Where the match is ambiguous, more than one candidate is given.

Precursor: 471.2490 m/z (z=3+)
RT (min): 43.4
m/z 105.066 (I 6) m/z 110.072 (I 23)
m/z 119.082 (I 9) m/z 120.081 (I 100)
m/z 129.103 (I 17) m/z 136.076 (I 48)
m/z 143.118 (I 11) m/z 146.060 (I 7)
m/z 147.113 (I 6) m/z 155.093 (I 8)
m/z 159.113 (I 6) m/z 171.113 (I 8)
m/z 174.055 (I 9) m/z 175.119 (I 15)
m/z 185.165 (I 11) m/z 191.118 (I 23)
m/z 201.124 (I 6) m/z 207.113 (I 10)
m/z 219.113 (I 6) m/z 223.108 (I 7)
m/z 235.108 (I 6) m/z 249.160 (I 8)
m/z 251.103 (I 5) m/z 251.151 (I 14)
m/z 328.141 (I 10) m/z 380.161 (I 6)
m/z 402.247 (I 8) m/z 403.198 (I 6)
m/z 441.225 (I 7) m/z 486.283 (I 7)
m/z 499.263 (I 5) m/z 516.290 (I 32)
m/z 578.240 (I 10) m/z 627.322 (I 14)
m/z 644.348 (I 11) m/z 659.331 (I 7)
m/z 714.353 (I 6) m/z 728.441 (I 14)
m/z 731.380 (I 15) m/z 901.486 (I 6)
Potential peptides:
- FSYIGLSQNNLR, almost certain
PTMs: none
Molecular formula: C63H98N18O19
Calculated mass: 1410.7256 Da
Cleavages seen: 7 of 11
Species: Homo sapiens
Residues the ladder does not order: F1-S2, Y3-I4, G5-L6, N10-L11
Fragment matches:
120.081	Imm-F
136.076	Imm-Y
143.118	int. IG-CO
171.113	int. IG
175.119	y1
201.124	int. LS
207.113	a2
223.108	int. SY-CO
235.108	b2
251.103	int. SY
380.161	b3-H2O
402.247	y3
499.263	y4-NH3
516.290	y4
627.322	y5-NH3
644.348	y5
714.353	y6-NH3
731.380	y6
901.486	y8

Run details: Origin (species): Homo sapiens. The sample: material: T lymphocyte nuclei; silac mix: resting vs IL-2 stimulated 5 min. Enzyme: trypsin. For these spectra the fragmentation method was HCD.